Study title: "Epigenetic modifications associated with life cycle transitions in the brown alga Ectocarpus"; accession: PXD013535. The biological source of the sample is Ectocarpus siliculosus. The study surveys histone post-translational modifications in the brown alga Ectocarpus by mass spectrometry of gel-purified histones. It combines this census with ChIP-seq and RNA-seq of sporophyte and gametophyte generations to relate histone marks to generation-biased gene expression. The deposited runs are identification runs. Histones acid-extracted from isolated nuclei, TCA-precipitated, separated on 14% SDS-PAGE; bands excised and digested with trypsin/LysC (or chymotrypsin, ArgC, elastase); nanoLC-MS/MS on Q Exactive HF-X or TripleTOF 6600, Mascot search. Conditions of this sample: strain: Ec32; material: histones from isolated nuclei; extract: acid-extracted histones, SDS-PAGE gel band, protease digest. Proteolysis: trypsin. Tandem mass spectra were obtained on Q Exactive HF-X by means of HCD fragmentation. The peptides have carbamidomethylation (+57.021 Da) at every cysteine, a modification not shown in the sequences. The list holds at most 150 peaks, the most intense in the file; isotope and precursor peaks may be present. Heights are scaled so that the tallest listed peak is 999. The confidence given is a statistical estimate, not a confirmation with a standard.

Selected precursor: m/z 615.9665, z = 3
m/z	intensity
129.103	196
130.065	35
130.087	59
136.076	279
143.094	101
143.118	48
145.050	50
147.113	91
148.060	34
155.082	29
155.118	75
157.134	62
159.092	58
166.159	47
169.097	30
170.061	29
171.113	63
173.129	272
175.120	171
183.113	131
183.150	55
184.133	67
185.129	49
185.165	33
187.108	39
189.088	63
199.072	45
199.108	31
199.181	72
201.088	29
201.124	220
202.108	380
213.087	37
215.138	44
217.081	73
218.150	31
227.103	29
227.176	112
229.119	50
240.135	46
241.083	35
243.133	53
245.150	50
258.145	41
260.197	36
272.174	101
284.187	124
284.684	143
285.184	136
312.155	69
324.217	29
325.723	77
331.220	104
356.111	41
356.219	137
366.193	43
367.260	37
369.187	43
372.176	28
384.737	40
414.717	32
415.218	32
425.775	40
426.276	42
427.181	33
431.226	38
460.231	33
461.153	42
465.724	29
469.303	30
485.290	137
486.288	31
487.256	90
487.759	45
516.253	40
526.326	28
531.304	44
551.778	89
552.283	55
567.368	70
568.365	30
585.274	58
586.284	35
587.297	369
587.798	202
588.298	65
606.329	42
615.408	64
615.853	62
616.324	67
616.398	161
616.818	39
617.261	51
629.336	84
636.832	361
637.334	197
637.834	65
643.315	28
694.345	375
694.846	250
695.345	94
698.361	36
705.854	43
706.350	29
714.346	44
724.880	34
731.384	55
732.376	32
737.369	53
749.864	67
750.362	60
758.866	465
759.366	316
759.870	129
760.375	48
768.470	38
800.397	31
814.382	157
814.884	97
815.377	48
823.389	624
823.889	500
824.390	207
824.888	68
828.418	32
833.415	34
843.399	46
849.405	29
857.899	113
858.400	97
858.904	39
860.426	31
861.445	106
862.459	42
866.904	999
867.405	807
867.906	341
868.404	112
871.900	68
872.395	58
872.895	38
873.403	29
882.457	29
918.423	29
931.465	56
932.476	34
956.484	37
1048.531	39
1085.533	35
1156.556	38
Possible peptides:
1. LSEEDVAEIEAEAERR, probability 0.99
Monoisotopic mass: 1844.8752 Da | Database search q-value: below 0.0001 | Protein: Carbonic anhydrase (Esi_0125_0083, D7FJ29) | Species: Ectocarpus siliculosus
Peak labels: 143.118 -> int(VA-CO), 171.113 -> int(VA), 173.129 -> a2+, 175.120 -> y1+, 183.113 -> b2-H2O+, 189.088 -> int(SE-CO), 199.072 -> int(SE-H2O), 201.088 -> int(AE), 201.124 -> b2+, 215.138 -> int(EI-CO), 217.081 -> int(SE), 243.133 -> int(EI), 312.155 -> b3-H2O+, 331.220 -> y2+, 366.193 -> y6++, 372.176 -> int(EIE), 461.153 -> int(SEED), 487.256 -> y8++, 487.759 -> y8++ isotope, 531.304 -> y4+, 551.778 -> y9++, 552.283 -> y9++ isotope, 587.297 -> y10++, 587.798 -> y10++ isotope, 588.298 -> y10++ 2nd isotope, 636.832 -> y11++, 637.334 -> y11++ isotope, 637.834 -> y11++ 2nd isotope, 643.315 -> y5-NH3+, 694.345 -> y12++, 694.846 -> y12++ isotope, 695.345 -> y12++ 2nd isotope, 731.384 -> y6+, 749.864 -> y13-H2O++, 750.362 -> y13-H2O++ isotope, 758.866 -> y13++, 759.366 -> y13++ isotope, 759.870 -> y13++ 2nd isotope, 760.375 -> y13++ 3rd isotope, 814.382 -> y14-H2O++, 814.884 -> y14-H2O++ isotope, 823.389 -> y14++, 823.889 -> y14++ isotope, 824.390 -> y14++ 2nd isotope, 824.888 -> y14++ 3rd isotope, 843.399 -> y7-NH3+, 857.899 -> y15-H2O++, 858.400 -> y15-H2O++ isotope, 858.904 -> y15-H2O++ 2nd isotope, 860.426 -> y7+, 866.904 -> y15++, 867.405 -> y15++ isotope, 867.906 -> y15++ 2nd isotope, 868.404 -> y15++ 3rd isotope, 956.484 -> y8-NH3+, 1085.533 -> y9-NH3+, 1156.556 -> y10-NH3+